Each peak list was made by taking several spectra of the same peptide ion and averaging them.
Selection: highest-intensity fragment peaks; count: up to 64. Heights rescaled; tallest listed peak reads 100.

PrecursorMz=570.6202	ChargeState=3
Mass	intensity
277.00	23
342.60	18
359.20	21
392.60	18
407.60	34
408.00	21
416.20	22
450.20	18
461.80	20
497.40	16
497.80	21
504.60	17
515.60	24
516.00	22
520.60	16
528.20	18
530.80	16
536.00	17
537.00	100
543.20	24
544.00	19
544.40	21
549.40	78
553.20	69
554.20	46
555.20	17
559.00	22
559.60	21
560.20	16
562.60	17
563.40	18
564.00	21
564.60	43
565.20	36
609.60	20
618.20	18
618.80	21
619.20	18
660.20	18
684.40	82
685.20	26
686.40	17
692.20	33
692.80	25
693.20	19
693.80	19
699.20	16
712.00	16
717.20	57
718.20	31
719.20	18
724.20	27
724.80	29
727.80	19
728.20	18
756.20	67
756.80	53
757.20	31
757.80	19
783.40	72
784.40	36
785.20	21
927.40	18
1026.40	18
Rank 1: TPGAM(+15.99)ENPLVMHQLR [almost certain]
Mods: oxidation on M5
Molecular formula: C72H120N22O22S2
Monoisotopic mass: 1708.8389 Da
Matched intensity: 45%
Assignments:
342.60 y5++
359.20 b7++
407.60 b8++
416.20 y3
497.40 y8++
537.00 y14+++
553.20 y4
564.60 precursor-H2O+++
618.80 y10++
684.40 y5
692.20 y11++
699.20 b7-H2O
712.00 b13++
717.20 b7
718.20 b7 M+1
727.80 y12++
756.20 y13++
783.40 y6
784.40 y6 M+1
927.40 b9
1026.40 b10

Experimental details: The sample was obtained from Danio rerio. Method used for fragmentation: CID. Fragment masses are of low resolution, good to about 0.5 m/z.